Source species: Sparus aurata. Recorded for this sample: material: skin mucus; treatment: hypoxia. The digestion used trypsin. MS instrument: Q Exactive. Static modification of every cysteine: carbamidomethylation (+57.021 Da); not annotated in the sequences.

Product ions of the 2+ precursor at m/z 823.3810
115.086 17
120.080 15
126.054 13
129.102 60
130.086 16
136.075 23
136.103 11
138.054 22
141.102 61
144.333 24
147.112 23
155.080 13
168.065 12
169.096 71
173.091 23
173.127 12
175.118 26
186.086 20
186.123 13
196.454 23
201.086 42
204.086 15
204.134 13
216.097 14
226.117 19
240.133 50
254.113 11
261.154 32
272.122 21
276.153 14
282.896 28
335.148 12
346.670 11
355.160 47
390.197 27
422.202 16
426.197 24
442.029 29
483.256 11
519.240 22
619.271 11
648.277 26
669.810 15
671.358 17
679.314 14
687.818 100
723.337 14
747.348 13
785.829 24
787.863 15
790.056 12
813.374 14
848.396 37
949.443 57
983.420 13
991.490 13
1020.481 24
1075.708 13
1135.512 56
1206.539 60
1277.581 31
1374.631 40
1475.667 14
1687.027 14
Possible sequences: {"EAAPAADATTVEEEGGK": "99%"}
Theoretical neutral mass: 1644.7479 Da; Precursor mass error: -0.3 ppm; Explained intensity: 64%; Cleavages seen: 15 of 16; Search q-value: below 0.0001; Measured neutral mass: 1644.747 Da
Explained peaks: {"147.112": "y1 +K", "204.134": "y2 +G", "261.154": "y3 +G", "390.197": "y4 +E", "519.240": "y5 +E", "648.277": "y6 +E", "747.348": "y7 +V", "848.396": "y8 +T", "949.443": "y9 +T", "1020.481": "y10 +A", "1135.512": "y11 +D", "1206.539": "y12 +A", "1277.581": "y13 +A", "1374.631": "y14 +P", "687.818": "y14(2+)", "723.337": "y15(2+) +A", "201.086": "b2 +EA", "272.122": "b3 +A", "129.102": "y1-18", "130.086": "y1-17", "186.123": "y2-18", "254.113": "b3-18", "422.202": "b5-18", "173.091": "a2", "141.102": "internal AP-28", "169.096": "internal AP", "240.133": "internal AAP", "355.160": "internal PAAD", "426.197": "internal PAADA"}